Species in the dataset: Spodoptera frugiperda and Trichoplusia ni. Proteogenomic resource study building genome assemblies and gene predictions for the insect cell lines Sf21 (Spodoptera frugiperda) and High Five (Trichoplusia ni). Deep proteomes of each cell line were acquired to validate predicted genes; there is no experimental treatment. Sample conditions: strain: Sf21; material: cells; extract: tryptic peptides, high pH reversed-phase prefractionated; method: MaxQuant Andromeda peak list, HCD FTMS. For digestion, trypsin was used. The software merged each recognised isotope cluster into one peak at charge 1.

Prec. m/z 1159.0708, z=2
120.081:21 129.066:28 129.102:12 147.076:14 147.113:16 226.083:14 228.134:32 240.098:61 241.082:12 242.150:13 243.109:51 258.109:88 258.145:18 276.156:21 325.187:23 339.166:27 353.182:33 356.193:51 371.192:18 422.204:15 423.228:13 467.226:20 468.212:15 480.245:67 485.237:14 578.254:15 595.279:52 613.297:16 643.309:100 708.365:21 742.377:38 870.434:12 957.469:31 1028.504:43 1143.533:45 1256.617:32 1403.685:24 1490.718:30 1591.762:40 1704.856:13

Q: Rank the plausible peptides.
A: EQINQLTSFIDASQVYGFEK
Confidence in the match: near certain

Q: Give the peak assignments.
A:
mz,ion
120.081,immonium F
129.102,y1-H2O
147.113,y1
228.134,internal IN
240.098,b2-H2O
241.082,b2-NH3
242.150,internal QI
243.109,internal NQ
258.109,b2
258.145,y2-H2O
276.156,y2
353.182,b3-H2O
356.193,internal QIN
371.192,b3
423.228,y3
467.226,b4-H2O
468.212,b4-NH3
480.245,y4
485.237,b4
595.279,b5-H2O
613.297,b5
643.309,y5
708.365,b6-H2O
742.377,y6
870.434,y7
957.469,y8
1028.504,y9
1143.533,y10
1256.617,y11
1403.685,y12
1490.718,y13
1591.762,y14
1704.856,y15

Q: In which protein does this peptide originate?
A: Hemolin (LOC118266710, A0A9R0D0U6, Spodoptera frugiperda), residues 892 to 911 (shared; other genes: 2).

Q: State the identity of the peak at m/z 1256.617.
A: The signal at m/z 1256.617 corresponds to y11, namely the last 11 residues (IDASQVYGFEK), charge 1+.

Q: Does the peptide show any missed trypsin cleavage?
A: Count: 0.